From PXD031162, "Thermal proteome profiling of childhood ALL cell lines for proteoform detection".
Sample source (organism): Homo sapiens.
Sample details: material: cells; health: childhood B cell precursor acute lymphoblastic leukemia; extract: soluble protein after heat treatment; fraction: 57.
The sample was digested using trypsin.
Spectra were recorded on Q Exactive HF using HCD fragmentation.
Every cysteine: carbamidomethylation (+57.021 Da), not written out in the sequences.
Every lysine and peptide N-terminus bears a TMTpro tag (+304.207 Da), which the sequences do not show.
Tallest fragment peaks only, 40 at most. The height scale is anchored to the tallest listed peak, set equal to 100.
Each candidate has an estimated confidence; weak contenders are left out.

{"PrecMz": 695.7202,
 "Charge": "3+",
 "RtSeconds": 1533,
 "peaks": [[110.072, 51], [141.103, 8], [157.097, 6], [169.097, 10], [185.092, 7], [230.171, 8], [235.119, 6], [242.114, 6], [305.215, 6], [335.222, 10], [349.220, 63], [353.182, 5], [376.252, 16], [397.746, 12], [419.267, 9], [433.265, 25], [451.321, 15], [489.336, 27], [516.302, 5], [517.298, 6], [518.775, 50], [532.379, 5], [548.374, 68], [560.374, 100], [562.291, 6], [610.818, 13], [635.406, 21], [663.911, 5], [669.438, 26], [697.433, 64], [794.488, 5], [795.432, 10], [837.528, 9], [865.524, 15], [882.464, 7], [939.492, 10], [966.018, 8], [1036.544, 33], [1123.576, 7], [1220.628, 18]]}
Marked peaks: 451.321: y1, 548.374: y2, 635.406: y3, 795.432: y4, 882.464: y5, 939.492: y6, 1036.544: y7, 518.775: y7^2+, 1123.576: y8, 562.291: y8^2+, 1220.628: y9, 610.818: y9^2+, 376.252: b1, 489.336: b2, 560.374: b3, 697.433: b4, 349.220: b4^2+, 794.488: b5, 397.746: b5^2+, 865.524: b6, 433.265: b6^2+, 516.302: b8-H2O^2+, 532.379: a3, 669.438: a4, 837.528: a6, 141.103: internal PA-CO, 157.097: internal PS-CO, 169.097: internal PA, 185.092: internal PS, 235.119: internal HP, 242.114: internal SPG, 353.182: internal PAPS, 110.072: imm H, 305.215: intact tag
First choice: ALAHPAPSPGSCSPK, probability 99%
Elemental formula: C79[13C]14H151N21[15N]4O26S
Calculated mass: 2084.1334 Da
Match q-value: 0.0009
Measured neutral mass: 2084.139 Da
Specificity: one end was not made by the enzyme